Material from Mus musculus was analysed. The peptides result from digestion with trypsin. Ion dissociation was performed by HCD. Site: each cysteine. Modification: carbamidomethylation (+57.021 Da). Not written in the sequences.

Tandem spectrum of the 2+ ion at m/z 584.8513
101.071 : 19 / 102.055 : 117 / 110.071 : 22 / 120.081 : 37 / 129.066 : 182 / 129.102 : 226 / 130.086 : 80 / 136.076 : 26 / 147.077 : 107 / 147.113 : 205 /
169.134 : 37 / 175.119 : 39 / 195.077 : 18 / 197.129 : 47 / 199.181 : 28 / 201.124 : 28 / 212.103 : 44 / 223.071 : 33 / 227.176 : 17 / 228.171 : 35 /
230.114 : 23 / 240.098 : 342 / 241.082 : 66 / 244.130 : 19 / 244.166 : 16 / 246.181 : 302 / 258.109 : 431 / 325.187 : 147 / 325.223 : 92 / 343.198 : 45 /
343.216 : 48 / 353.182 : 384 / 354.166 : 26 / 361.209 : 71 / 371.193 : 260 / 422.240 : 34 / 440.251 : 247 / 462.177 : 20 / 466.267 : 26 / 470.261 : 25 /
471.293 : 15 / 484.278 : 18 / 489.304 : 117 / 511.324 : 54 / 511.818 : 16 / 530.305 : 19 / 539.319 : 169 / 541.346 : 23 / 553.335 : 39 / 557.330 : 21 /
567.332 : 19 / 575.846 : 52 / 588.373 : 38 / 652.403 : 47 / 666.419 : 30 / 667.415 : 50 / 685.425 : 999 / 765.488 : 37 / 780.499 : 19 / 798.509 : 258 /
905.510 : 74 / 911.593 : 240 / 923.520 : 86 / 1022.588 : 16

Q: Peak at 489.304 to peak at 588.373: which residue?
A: Observed 99.069, residue mass 99.068, matched to valine (V).

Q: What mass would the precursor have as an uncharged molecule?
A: The value is 1167.688 Da, the product of (m/z − 1.00728) and 2.

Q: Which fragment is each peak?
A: 147.113 y1, 246.181 y2, 361.209 y3, 489.304 y4, 588.373 y5, 685.425 y6, 343.216 y6^2, 798.509 y7, 911.593 y8, 258.109 b2, 371.193 b3, 484.278 b4, 923.520 b8, 1022.588 b9, 129.102 y1-18, 130.086 y1-17, 228.171 y2-18, 471.293 y4-18, 667.415 y6-18, 780.499 y7-18, 511.324 y9-18^2, 511.818 y9-17^2, 240.098 b2-18, 241.082 b2-17, 353.182 b3-18, 354.166 b3-17, 466.267 b4-18, 905.510 b8-18, 102.055 a1, 230.114 a2, 343.198 a3, 575.846 precursor-18^2, 169.134 internal PV-28, 197.129 internal PV, 199.181 internal LL-28, 227.176 internal LL, 244.130 internal KD, 325.223 internal PVK, 440.251 internal PVKD, 539.319 internal PVKDV, 101.071 imm Q

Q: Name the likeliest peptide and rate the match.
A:
- EQLLPVKDVK (prob. 0.99)

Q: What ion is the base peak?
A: The signal at m/z 685.425 corresponds to y6, namely the last 6 residues (PVKDVK), charge 1+.